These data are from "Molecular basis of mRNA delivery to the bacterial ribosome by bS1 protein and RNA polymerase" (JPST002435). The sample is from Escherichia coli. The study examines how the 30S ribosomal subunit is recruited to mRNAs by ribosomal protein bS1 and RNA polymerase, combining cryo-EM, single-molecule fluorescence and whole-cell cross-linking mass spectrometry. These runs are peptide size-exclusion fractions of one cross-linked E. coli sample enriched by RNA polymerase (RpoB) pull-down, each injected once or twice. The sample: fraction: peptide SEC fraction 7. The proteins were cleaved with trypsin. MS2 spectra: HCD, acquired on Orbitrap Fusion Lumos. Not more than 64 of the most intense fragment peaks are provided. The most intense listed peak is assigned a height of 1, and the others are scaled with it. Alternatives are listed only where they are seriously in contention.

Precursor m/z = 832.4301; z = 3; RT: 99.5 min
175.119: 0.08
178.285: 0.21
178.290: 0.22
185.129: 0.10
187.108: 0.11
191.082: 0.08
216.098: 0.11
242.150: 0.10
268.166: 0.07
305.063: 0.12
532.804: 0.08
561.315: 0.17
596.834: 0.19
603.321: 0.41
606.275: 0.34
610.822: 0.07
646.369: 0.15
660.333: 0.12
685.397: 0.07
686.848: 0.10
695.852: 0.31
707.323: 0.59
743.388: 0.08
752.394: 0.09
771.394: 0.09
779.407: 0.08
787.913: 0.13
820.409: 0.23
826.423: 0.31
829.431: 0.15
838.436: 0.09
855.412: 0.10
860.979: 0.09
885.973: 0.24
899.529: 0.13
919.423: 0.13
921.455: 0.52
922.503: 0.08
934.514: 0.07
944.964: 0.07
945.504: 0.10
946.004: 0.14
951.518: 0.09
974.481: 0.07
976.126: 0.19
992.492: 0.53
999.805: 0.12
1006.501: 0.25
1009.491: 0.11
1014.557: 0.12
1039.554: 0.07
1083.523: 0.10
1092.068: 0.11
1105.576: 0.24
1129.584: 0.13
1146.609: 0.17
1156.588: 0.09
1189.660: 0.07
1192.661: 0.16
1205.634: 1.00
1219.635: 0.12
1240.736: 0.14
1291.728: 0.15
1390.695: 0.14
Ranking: {"LPLTLM(ox)TLDDW(kyn)ALATITGADSEK": 0.85}
Mods: oxidation on M6 and oxidation to kynurenine on W11 | Elemental formula: C109H179N25O39S | Matched intensity: 32% | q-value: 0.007 | Taxon: Escherichia coli | Precursor neutral mass: 2494.268 Da | Residues the ladder does not order: L1-M6, W11-A12, G18-K23
Explained peaks:
606.275	y6
685.397	b6
707.323	y7
820.409	y8
826.423	precursor-H2O 3+
855.412	y16 2+
899.529	b8
921.455	y9
974.481	y10-H2O
992.492	y10
1014.557	b9
1105.576	y11
1129.584	b10
1390.695	b12